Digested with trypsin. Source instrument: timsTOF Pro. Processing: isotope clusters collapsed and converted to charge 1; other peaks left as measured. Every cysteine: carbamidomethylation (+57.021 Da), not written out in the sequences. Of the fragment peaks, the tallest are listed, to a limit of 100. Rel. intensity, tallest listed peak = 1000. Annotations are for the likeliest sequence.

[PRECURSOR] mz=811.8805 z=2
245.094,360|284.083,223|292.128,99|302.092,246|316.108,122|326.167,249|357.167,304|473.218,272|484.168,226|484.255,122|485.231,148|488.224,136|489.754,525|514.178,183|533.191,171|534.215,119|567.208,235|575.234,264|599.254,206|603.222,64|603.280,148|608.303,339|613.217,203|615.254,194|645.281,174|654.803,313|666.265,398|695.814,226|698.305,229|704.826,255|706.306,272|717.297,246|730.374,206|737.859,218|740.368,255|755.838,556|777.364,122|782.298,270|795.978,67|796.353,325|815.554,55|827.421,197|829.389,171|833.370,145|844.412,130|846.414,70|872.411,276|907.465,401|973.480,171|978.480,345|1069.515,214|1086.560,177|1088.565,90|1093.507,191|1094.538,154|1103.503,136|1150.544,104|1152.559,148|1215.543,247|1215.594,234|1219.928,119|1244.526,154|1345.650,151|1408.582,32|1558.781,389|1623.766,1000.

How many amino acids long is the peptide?
14 residues in total.

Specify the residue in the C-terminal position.
That is lysine (K).

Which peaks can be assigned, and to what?
y5 at 666.265; y7 +LK at 907.465; y8 +A at 978.480; y8^2+ at 489.754; y9 +D at 1093.507; y10 +G at 1150.544; y12^2+ +EE at 704.826; b4 at 473.218; b6 +GD at 645.281; b8 +AL at 829.389; b11 +KEE at 1215.594; y6-CH4SO at 730.374; y12-H2O^2+ at 695.814; b3-H2O at 326.167; b7-H2O at 698.305; b10-NH3 at 1069.515

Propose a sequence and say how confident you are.
LTEEGDALKEEM(+15.99)NK
Match confidence: very strong, 99%

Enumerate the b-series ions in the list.
b4, b6, b8 and b11.

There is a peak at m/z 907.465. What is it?
Ion y7 is the peak at m/z 907.465: the last 7 residues (LKEEMNK), charge 1+.

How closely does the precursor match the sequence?
The theoretical value, m/z 811.8825, yields a relative error of -2.5 ppm.

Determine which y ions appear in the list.
y5, y7, y8, y9, y10 and y12.